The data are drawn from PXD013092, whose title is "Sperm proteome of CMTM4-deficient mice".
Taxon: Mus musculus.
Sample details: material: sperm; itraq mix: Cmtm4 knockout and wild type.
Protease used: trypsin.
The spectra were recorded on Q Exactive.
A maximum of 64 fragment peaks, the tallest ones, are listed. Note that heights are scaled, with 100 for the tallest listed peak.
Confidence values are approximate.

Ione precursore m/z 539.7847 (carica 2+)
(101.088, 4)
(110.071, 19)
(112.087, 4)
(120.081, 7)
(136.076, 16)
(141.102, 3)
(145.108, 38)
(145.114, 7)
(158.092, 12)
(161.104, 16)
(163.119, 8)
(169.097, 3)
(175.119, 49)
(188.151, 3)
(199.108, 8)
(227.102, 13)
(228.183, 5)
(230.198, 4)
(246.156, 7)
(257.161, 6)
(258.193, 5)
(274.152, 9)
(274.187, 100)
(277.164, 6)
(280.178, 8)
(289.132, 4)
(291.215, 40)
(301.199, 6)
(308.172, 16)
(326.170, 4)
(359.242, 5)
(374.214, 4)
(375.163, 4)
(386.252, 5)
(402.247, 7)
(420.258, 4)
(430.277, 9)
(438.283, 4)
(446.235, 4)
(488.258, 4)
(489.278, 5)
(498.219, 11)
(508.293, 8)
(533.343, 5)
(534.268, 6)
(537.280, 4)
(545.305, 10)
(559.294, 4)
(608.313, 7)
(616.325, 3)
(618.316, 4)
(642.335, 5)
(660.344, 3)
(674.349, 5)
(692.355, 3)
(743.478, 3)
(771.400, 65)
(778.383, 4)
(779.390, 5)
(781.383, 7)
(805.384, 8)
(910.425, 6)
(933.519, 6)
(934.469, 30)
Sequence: (itraq4)-YPEVGDVR
Certainty: confident
Alternative assignments: nothing close
Theoretical neutral mass: 1077.5577 Da
Precursor error: -2.6 ppm
Share of listed intensity explained: 55%
Backbone bonds with an ion: 6 of 7
Precursor neutral mass: 1077.555 Da
Order not shown by the fragments: G5-D6
Annotation: 112.087: imm R-NH3, 136.076: imm Y, 145.108: cleaved tag, 158.092: y1-NH3, 175.119: y1, 199.108: internal-PE-CO, 227.102: internal-PE, 257.161: y2-NH3, 274.187: y2, 280.178: a1, 308.172: b1, 326.170: internal-PEV, 446.235: y4, 498.219: internal-PEVGD, 534.268: b3, 545.305: y5, 674.349: y6, 771.400: y7, 805.384: b6